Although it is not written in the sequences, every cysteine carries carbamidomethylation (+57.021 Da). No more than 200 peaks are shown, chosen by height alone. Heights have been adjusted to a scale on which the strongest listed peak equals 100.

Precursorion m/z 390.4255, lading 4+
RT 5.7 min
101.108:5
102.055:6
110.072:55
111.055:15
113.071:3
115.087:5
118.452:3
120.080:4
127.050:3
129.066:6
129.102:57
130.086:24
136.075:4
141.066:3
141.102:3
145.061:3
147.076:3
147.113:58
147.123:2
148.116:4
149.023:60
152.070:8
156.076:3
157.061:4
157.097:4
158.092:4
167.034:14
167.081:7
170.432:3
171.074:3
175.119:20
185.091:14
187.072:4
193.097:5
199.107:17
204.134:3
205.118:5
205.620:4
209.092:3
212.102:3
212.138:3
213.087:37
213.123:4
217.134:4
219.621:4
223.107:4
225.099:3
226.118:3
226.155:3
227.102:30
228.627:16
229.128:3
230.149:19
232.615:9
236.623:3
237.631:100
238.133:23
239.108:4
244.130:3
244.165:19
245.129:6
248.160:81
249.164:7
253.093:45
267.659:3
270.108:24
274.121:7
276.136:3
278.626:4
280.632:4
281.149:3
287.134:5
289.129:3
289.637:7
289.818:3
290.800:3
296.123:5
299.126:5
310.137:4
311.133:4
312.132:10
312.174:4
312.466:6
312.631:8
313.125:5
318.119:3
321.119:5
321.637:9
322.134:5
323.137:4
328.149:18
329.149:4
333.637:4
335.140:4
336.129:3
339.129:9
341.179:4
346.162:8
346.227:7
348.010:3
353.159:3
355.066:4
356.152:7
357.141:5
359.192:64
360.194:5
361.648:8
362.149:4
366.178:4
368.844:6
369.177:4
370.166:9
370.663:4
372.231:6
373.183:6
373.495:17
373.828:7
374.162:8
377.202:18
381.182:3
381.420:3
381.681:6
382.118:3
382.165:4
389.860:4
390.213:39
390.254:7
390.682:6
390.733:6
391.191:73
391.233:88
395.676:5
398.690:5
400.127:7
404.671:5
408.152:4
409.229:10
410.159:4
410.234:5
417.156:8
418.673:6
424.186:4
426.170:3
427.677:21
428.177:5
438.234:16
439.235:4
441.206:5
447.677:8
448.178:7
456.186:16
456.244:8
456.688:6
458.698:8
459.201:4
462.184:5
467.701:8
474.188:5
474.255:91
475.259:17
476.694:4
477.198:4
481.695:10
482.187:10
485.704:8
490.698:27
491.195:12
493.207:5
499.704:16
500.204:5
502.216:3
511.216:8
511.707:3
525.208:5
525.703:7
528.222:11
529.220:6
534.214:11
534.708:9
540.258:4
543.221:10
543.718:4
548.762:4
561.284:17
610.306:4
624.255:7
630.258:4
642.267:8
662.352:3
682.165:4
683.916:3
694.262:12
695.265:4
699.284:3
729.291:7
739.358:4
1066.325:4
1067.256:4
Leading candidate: HDM(ox)KNPDGSSPETK
Reliability: firm, 99%
Modified residues: oxidation on M3; Mass error: -0.0 ppm; Explained intensity: 54%; Bond coverage: 12 of 13; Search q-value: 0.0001; Observed mass: 1557.673 Da
Peak assignments: y1 at 147.113, y2 at 248.160, y3 at 377.202, y4 at 474.255, y4++ at 237.631, y5 at 561.284, y5++ at 281.149, b2 at 253.093, b2++ at 127.050, b3 at 400.127, b4 at 528.222, b5 at 642.267, b5++ at 321.637, b6++ at 370.166, b7++ at 427.677, b8++ at 456.186, b9++ at 499.704, b10++ at 543.221, y1-H2O at 129.102, y1-NH3 at 130.086, y2-H2O at 230.149, y3-H2O at 359.192, y4-H2O at 456.244, y4-H2O++ at 228.627, b3-CH4SO at 336.129, b3-H2O at 382.118, b5-H2O at 624.255, b5-NH3++ at 313.125, b6-NH3++ at 361.648, b7-H2O++ at 418.673, b8-NH3++ at 447.677, b9-H2O++ at 490.698, b10-H2O++ at 534.214, b10-NH3++ at 534.708, a2 at 225.099, internal-GS at 145.061, internal-SP-CO at 157.097, internal-SP-H2O at 167.081, internal-SP at 185.091, internal-PE-CO at 199.107, internal-PE-H2O at 209.092, internal-NP at 212.102, internal-PD at 213.087, internal-PE at 227.102, internal-PDG at 270.108, internal-M(ox)K at 276.136, internal-PET-H2O at 310.137, internal-PET at 328.149, internal-PDGS at 357.141, imm K at 101.108, imm E at 102.055, imm H at 110.072, y1 isotope at 148.116, y4-H2O++ isotope at 229.128, y4++ isotope at 238.133, y2 isotope at 249.164, internal-PET isotope at 329.149, y3-H2O isotope at 360.194, b6-NH3++ isotope at 362.149, b7++ isotope at 428.177, b8-NH3++ isotope at 448.178, b8++ isotope at 456.688, y4 isotope at 475.259, b9-H2O++ isotope at 491.195, b9++ isotope at 500.204, b10++ isotope at 543.718

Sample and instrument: Sample origin: Marchantia polymorpha. Sample details: run type: fraction series; material: thallus with rhizoids; pooled conditions: Tak-1, Tak-2, Mpfer-1, Mpmri-1; extract: strong cation exchange fractionation; fraction: SCX fraction 7. The proteins were cleaved with trypsin. The spectra come from Q Exactive Plus, and fragmentation was by HCD.